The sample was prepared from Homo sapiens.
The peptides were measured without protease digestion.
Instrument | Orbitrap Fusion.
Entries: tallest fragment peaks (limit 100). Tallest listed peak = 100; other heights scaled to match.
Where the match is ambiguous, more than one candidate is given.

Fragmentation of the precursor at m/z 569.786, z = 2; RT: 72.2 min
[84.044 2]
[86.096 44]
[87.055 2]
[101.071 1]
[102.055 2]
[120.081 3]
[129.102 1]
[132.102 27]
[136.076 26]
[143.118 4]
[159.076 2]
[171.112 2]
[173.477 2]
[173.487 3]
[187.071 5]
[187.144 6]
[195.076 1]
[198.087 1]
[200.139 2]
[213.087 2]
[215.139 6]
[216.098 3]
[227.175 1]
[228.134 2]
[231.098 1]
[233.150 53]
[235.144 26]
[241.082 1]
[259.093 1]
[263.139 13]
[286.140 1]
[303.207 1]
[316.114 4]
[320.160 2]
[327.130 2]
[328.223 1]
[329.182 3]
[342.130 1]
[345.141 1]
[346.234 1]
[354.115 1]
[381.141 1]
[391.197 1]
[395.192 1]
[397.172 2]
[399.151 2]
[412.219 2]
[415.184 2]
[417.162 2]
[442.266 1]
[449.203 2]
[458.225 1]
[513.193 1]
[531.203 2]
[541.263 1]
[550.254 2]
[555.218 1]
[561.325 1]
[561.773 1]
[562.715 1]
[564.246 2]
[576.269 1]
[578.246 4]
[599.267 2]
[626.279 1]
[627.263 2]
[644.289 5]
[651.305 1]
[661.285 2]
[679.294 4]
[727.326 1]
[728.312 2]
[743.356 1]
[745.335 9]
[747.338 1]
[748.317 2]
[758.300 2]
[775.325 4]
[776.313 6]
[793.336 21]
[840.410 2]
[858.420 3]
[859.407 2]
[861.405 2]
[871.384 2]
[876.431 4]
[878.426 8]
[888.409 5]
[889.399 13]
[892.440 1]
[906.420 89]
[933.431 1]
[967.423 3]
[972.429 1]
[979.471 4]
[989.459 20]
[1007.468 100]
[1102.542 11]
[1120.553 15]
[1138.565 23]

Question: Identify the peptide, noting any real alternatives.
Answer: YVGEETNITL
Conf.: 99%

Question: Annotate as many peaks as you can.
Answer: 84.044 -> Imm-E-H2O, 86.096 -> Imm-L/I, 87.055 -> Imm-N, 102.055 -> Imm-E, 132.102 -> y(1), 136.076 -> Imm-Y, 159.076 -> int. GE-CO, 187.071 -> int. GE, 198.087 -> int. TN-H2O, 200.139 -> int. NI-CO, 213.087 -> int. ET-H2O, 215.139 -> y(2)-H2O, 216.098 -> int. TN, 228.134 -> int. NI, 231.098 -> int. ET, 233.150 -> y(2), 235.144 -> a(2), 241.082 -> int. EE-H2O, 259.093 -> int. EE, 263.139 -> b(2), 286.140 -> int. VGE, 316.114 -> int. GEE, 320.160 -> b(3), 327.130 -> int. ETN-H2O, 328.223 -> y(3)-H2O, 329.182 -> int. TNI, 345.141 -> int. ETN, 346.234 -> y(3), 415.184 -> int. VGEE, 417.162 -> int. GEET, 442.266 -> y(4)-H2O, 449.203 -> b(4), 458.225 -> int. ETNI, 550.254 -> a(5), 561.325 -> y(5), 578.246 -> b(5), 661.285 -> b(6)-H2O, 679.294 -> b(6), 775.325 -> b(7)-H2O, 776.313 -> b(7)-NH3, 793.336 -> b(7), 858.420 -> y(8)-H2O, 859.407 -> y(8)-NH3, 876.431 -> y(8), 878.426 -> a(8), 888.409 -> b(8)-H2O, 889.399 -> b(8)-NH3, 906.420 -> b(8), 979.471 -> a(9), 989.459 -> b(9)-H2O, 1007.468 -> b(9), 1138.565 -> prec